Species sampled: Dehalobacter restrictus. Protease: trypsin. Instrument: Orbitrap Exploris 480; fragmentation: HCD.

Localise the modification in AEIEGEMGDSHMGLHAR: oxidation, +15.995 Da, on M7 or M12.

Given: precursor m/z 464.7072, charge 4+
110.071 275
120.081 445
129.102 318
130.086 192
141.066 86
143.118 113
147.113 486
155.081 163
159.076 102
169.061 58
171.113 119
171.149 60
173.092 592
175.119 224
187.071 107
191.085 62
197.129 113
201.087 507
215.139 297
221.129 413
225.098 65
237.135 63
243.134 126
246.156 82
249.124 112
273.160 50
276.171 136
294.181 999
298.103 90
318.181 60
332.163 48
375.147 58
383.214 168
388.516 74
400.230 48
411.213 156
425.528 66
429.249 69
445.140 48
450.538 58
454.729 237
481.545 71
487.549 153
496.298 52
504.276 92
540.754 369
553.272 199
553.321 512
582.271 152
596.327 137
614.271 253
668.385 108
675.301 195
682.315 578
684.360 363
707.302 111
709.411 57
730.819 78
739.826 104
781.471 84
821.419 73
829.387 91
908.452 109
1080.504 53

The site is M7, and the peptide is written AEIEGEM[Oxidation]GDSHMGLHAR. The evidence from y8++ at 454.729, y10++ at 540.754 and y6+ at 684.360 fits M7 and not M12.

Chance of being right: 99%
Peaks accounted for:
175.119 → y1+
246.156 → y2+
383.214 → y3+
496.298 → y4+
553.321 → y5+
684.360 → y6+
821.419 → y7+
411.213 → y7++
908.452 → y8+
454.729 → y8++
1080.504 → y10+
540.754 → y10++
614.271 → y11++
707.302 → y13++
201.087 → b2+
582.271 → y11-CH4SO++
675.301 → y13-CH4SO++
173.092 → a2+
110.071 → imm. H